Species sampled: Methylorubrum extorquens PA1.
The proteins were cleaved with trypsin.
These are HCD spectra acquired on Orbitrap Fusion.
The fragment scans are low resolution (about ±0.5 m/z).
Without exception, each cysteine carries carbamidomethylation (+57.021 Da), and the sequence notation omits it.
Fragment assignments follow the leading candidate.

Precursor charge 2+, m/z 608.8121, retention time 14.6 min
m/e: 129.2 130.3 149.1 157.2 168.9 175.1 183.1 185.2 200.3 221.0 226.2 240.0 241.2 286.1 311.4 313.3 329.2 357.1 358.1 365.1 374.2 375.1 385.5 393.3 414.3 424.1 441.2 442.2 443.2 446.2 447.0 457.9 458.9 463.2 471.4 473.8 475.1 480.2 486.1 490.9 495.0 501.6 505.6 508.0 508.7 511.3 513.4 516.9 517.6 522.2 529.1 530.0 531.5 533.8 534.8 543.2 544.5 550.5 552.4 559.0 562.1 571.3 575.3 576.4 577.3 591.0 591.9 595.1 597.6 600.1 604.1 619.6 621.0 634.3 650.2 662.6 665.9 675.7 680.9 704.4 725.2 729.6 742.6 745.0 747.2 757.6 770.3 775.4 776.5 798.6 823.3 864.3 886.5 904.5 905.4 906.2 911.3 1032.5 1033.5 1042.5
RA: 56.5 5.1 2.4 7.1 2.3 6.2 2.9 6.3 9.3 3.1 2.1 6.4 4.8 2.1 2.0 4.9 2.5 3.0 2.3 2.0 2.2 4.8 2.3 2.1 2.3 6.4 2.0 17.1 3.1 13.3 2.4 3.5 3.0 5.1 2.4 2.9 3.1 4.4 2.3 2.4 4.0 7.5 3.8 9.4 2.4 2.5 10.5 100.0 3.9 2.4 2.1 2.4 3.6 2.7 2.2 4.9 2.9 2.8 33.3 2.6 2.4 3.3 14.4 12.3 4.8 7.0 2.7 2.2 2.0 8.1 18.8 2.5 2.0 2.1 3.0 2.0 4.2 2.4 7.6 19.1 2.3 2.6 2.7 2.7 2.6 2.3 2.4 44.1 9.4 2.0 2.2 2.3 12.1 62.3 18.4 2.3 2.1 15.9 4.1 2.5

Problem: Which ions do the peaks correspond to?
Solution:
m/z 175.1: y1
m/z 375.1: y3
m/z 446.2: y4
m/z 575.3: y5
m/z 704.4: y6
m/z 775.4: y7
m/z 904.5: y8
m/z 1032.5: y9
m/z 516.9: y9^2+
m/z 552.4: y10^2+
m/z 185.2: b2
m/z 313.3: b3
m/z 442.2: b4
m/z 513.4: b5
m/z 1042.5: b10
m/z 286.1: y2-18
m/z 886.5: y8-18
m/z 508.0: y9-18^2+
m/z 414.3: a4
m/z 600.1: prec-18^2+
m/z 443.2: b4 M+1
m/z 447.0: y4 M+1
m/z 776.5: y7 M+1
m/z 905.4: y8 M+1
m/z 1033.5: y9 M+1

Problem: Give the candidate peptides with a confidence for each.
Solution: LAKEAEEAAER, 0.99

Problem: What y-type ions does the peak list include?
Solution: y1, y3, y4, y5, y6, y7, y8, y9 and y10.